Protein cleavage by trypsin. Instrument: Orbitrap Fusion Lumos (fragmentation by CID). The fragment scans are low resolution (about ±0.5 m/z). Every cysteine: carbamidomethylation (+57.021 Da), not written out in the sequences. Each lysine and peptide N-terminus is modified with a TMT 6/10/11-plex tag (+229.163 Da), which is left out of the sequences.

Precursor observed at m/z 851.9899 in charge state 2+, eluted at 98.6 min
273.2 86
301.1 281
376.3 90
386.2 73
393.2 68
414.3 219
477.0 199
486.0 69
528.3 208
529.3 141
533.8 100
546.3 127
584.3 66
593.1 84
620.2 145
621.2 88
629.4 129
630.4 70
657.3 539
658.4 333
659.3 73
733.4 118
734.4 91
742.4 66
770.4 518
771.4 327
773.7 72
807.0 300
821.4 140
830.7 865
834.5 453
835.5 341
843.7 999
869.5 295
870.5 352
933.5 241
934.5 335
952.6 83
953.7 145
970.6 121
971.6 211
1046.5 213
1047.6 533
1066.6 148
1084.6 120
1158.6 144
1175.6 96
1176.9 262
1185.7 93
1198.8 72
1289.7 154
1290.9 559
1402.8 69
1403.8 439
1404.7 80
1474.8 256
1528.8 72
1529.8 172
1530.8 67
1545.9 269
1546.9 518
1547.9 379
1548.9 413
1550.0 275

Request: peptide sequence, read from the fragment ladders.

Since the precursor at m/z 851.9899 has charge 2+, its neutral mass is 1701.965 Da.

Start at 19.018 (water plus a proton) and follow the y series from the C-terminus:
y ion 620.2: +601.2 = a gap, left open
y ion 733.4: +113.2 = L/I
y ion 834.5: +101.1 = T
y ion 933.5: +99.0 = V
y ion 1046.5: +113.0 = L/I
y ion 1175.6: +129.1 = E
y ion 1289.7: +114.1 = N
y ion 1402.8: +113.1 = L/I
Last y ion to MH+: 300.2 = A with the terminal +229.16

b series, N-terminal residue first, counted from a proton (1.007):
b1 301.1: +300.1 = A with the terminal +229.16
b2 414.3: +113.2 = L/I
b3 528.3: +114.0 = N
b4 657.3: +129.0 = E
b5 770.4: +113.1 = L/I
b6 869.5: +99.1 = V
b7 970.6: +101.1 = T
b ion 1528.8: +558.2 = a gap, left open
Going from the last b ion to the whole peptide (MH+ minus water): 156.2 = R

Joining the ladders at b 1528.8 and y 620.2: 445.0 = a gap, left open

From these steps alone: ALNELVTL<gap 445.0>R. Any L could be I.

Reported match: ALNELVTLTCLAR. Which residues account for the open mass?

445.0 = TC[Carbamidomethyl]LA (calculated 445.200)
Whole peptide: calculated 1701.965 Da, measured 1701.965.

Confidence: 99%
Fragment annotation:
273.2	a1
301.1	b1
386.2	a2
414.3	b2
528.3	b3
620.2	y5
629.4	a4
657.3	b4
733.4	y6
742.4	a5
770.4	b5
771.4	b5 isotope
834.5	y7
843.7	precursor-NH3^2
869.5	b6
933.5	y8
952.6	b7-H2O
970.6	b7
1046.5	y9
1066.6	b8-NH3
1158.6	y10-NH3
1175.6	y10
1289.7	y11
1402.8	y12
1528.8	b12